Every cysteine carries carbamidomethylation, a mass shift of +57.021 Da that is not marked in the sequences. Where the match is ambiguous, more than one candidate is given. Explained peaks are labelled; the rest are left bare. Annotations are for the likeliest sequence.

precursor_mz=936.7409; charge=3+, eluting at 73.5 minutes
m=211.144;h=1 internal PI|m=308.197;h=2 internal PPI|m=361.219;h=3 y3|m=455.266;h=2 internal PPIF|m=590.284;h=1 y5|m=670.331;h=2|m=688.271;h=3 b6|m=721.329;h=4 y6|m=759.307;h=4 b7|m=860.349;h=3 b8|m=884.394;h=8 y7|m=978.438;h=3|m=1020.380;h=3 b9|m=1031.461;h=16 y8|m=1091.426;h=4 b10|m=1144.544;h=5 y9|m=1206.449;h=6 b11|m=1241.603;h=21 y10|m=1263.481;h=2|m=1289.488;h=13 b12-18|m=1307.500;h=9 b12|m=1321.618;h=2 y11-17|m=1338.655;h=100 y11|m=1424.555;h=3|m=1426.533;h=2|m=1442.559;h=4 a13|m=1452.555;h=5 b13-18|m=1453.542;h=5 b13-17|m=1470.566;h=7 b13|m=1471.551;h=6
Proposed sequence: DSNSFHATCADTYPPIFYMNDVSR
Confidence: near certain, 99%
Alternative assignments: none
Modifications: only the fixed ones
Error: +1.9 ppm
Organism: Sordaria macrospora
Neutral mass: 2807.201 Da

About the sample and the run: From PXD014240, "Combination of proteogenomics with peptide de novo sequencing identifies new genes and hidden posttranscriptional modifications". The sample was sourced from Sordaria macrospora. Sample details: strain: R19027 (wild type); genotype: wild type; genome: PRJNA391581; material: mycelium; time: 7 days; medium: BMM liquid medium; method: trypsin digestion, pH 8. Peptides were generated by digestion with trypsin.